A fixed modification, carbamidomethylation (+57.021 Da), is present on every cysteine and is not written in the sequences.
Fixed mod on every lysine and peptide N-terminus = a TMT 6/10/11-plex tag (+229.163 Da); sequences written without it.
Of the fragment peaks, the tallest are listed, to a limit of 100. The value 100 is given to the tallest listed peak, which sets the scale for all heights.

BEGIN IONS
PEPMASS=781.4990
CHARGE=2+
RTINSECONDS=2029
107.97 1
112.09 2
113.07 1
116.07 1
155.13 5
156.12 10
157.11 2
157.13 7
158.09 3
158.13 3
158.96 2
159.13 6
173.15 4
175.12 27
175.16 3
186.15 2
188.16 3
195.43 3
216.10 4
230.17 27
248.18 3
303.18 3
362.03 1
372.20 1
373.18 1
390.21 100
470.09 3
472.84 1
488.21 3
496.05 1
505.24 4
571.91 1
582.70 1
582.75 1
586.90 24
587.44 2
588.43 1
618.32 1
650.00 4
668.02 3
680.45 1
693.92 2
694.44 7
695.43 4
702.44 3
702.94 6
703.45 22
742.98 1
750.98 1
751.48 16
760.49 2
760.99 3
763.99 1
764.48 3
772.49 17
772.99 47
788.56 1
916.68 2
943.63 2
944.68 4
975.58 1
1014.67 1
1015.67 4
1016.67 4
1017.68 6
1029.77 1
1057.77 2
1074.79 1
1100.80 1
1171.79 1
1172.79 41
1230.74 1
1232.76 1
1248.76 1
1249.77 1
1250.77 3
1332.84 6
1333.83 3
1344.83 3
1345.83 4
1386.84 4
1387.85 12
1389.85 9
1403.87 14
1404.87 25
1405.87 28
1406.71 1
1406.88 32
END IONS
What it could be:
1) KKIDSQR	near certain
Molecular formula: C60[13C]12H127N16[15N]3O18; Theoretical neutral mass: 1560.9920 Da; Precursor mass error: -5.5 ppm; Backbone bonds with an ion: 6 of 6; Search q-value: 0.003
Annotated peaks: 112.09 (imm. R-NH3), 157.11 (y1-H2O), 158.09 (y1-NH3), 175.12 (y1), 216.10 (internal SQ), 230.17 (whole tag), 303.18 (y2), 372.20 (y3-H2O), 373.18 (y3-NH3), 390.21 (y3), 488.21 (y4-NH3), 505.24 (y4), 586.90 (b4 2+), 618.32 (y5), 694.44 (b6 2+), 772.49 (p-H2O 2+), 772.99 (p-NH3 2+), 916.68 (a2), 944.68 (b2), 975.58 (y6), 1029.77 (a3), 1057.77 (b3), 1172.79 (b4)

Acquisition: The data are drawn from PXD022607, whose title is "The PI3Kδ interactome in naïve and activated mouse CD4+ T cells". Sample source (organism): Mus musculus. Conditions of this sample: material: CD4+ T cell blasts; extract: streptavidin affinity purification; mixed: p110δ-AviTag vs control pull-down, unstimulated vs TCR-stimulated. enzyme=trypsin. Recorded with HCD fragmentation (instrument: Q Exactive Plus).